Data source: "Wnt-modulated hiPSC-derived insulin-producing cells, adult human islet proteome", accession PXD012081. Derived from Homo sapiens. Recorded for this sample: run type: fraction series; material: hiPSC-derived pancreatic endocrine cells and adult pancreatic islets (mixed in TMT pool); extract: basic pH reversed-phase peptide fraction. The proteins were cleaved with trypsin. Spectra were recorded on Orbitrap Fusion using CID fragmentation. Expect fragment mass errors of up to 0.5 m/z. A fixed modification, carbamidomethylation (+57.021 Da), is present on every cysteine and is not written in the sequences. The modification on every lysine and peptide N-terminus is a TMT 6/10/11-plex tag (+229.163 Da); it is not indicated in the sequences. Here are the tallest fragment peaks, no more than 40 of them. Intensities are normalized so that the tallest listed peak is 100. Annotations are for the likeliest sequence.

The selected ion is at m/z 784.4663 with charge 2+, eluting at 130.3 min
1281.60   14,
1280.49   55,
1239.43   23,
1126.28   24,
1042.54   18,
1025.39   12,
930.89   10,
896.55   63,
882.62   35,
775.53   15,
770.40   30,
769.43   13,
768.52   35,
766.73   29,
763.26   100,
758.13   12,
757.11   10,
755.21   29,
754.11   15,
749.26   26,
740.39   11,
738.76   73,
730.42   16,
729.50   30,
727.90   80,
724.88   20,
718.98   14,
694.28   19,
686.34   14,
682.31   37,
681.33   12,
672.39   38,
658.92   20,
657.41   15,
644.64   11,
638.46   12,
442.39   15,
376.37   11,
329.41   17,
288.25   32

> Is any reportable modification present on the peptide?
None.

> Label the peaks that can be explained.
288.25 y(2), 686.34 y(6), 896.55 y(8), 329.41 b(1), 442.39 b(2), 672.39 b(4), 882.62 b(6), 775.53 parent-18^2

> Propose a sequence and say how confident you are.
VITEPIPVSDLR 99%

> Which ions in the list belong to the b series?
b1, b2, b4 and b6.